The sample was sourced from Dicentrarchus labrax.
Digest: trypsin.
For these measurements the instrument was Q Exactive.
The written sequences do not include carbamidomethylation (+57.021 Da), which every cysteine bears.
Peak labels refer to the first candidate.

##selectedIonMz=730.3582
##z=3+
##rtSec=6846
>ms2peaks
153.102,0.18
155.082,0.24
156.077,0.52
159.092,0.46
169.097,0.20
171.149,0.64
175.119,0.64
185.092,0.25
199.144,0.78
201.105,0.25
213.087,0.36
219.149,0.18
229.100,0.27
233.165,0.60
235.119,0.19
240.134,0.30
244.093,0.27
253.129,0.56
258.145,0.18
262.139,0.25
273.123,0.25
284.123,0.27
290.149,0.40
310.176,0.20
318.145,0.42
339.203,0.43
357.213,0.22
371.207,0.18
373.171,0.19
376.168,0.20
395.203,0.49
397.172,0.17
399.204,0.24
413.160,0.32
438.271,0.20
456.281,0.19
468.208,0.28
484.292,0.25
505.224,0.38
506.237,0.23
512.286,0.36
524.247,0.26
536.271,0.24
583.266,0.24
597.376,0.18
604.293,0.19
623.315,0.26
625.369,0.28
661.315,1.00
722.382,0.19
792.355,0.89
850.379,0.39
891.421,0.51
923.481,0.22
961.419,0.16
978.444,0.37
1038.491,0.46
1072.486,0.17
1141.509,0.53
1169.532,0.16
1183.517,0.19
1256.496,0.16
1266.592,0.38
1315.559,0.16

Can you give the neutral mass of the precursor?
The expression (m/z − 1.00728) × 3 evaluates to 2188.053 Da.

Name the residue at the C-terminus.
K, that is, lysine.

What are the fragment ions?
171.15 -> a2 | 199.14 -> b2 | 240.13 -> VSA-H2O internal | 258.15 -> VSA internal | 262.14 -> y2 | 284.12 -> PDA internal | 357.21 -> VVSA internal | 373.17 -> y3-H2O | 376.17 -> PMF internal | 397.17 -> PSPD internal | 438.27 -> b5-H2O | 456.28 -> b5 | 468.21 -> PSPDA internal | 505.22 -> y4 | 604.29 -> y5 | 661.32 -> y6 | 792.36 -> y7 | 891.42 -> y8 | 923.48 -> b10 | 1038.49 -> y9 | 1169.53 -> y10 | 1266.59 -> y11

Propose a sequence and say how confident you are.
VVVSAPSPDAPMFVMGVNEDK
Match confidence: 99%

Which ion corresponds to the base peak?
It is y6 at m/z 661.315: the last 6 residues (GVNEDK), charge 1+.

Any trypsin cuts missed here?
Zero.

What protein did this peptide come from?
Glyceraldehyde-3-phosphate dehydrogenase (gapdhs, A0A8C4DAI2), residues 158 to 178.